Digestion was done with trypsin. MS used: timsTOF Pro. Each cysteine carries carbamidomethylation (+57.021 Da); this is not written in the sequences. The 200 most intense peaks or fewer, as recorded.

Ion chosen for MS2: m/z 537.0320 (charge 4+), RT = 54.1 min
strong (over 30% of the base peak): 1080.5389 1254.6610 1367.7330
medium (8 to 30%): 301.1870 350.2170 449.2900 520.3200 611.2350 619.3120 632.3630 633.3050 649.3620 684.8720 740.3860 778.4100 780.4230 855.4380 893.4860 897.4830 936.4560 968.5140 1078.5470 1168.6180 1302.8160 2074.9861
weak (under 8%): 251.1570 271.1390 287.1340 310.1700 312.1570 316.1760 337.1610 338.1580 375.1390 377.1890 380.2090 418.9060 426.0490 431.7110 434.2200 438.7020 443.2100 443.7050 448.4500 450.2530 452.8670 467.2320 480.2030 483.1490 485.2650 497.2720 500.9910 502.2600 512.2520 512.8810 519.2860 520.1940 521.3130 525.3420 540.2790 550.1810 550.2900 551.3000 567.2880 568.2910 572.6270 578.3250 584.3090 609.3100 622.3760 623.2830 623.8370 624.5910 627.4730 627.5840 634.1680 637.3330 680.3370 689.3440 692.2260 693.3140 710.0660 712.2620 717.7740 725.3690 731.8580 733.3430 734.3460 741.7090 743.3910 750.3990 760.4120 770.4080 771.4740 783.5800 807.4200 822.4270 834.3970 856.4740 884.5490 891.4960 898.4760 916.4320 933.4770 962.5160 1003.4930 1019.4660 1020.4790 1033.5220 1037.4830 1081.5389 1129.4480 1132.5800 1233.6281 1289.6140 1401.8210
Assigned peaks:
y12+: 1254.6610
y13+: 1367.7330
b6+: 649.3620
b7+: 778.4100
y8+: 897.4830
b5+: 520.3200
y9+: 968.5140
b4+: 449.2900
b3+: 350.2170
y10-H2O+: 1078.5470
y14-NH3++: 740.3860
y6+: 632.3630
y3-H2O+: 301.1870
y12-NH3++: 619.3120
b8+: 891.4960
y7+: 760.4120
y7-NH3+: 743.3910
internal-QAH: 337.1610
b6-H2O++: 316.1760
internal-SAQ: 287.1340
y11++: 584.3090
internal-AQA: 271.1390
y5+: 519.2860
y10-NH3++: 540.2790
y5-NH3+: 502.2600
ID: LHVVAEELSAQAHQIAETAK (prob. 99%)
Formula: C93H153N27O31
Error: -11.0 ppm
Explained intensity: 44%
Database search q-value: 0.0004
Order taken from the database: L1-V3, A10-Q11, A16-K20